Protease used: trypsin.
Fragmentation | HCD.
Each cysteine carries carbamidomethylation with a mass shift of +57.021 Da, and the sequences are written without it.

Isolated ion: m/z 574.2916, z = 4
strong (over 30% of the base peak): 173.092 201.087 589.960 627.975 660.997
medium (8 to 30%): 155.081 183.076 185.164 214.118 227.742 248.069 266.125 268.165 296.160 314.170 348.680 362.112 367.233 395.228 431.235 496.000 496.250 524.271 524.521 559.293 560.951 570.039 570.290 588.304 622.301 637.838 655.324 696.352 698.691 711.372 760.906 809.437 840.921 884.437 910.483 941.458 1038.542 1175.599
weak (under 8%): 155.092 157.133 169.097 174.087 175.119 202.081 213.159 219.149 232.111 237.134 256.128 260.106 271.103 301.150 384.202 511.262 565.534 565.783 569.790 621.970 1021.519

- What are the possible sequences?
  EAIVNSCVFVHQTLHQANAR [0.99]

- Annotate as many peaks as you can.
  173.092 = a2, 174.087 = internal NS-CO, 175.119 = y1, 183.076 = b2-H2O, 185.164 = internal IV-CO, 201.087 = b2, 202.081 = internal NS, 213.159 = internal IV, 214.118 = internal VN, 232.111 = internal CV-CO, 237.134 = internal VH, 248.069 = internal SC, 260.106 = internal CV, 266.125 = internal HQ, 296.160 = b3-H2O, 301.150 = internal VNS, 314.170 = b3, 348.680 = y6²⁺, 362.112 = internal NSC, 384.202 = internal FVH, 395.228 = b4-H2O, 431.235 = y4, 496.000 = y17⁴⁺, 496.250 = y17⁴⁺ M+1, 511.262 = y9-NH3²⁺, 524.271 = y18⁴⁺, 524.521 = y18⁴⁺ M+1, 559.293 = y5, 560.951 = y14³⁺, 569.790 = p-H2O⁴⁺, 570.039 = p-NH3⁴⁺, 570.290 = p-NH3⁴⁺ M+1, 588.304 = y10²⁺, 589.960 = y15³⁺, 621.970 = b16³⁺, 627.975 = y16³⁺, 637.838 = y11²⁺, 660.997 = y17³⁺, 696.352 = y6, 698.691 = y18³⁺, 711.372 = y12²⁺, 760.906 = y13²⁺, 809.437 = y7, 840.921 = y14²⁺, 884.437 = y15²⁺, 910.483 = y8, 941.458 = y16²⁺, 1021.519 = y9-NH3, 1038.542 = y9, 1175.599 = y10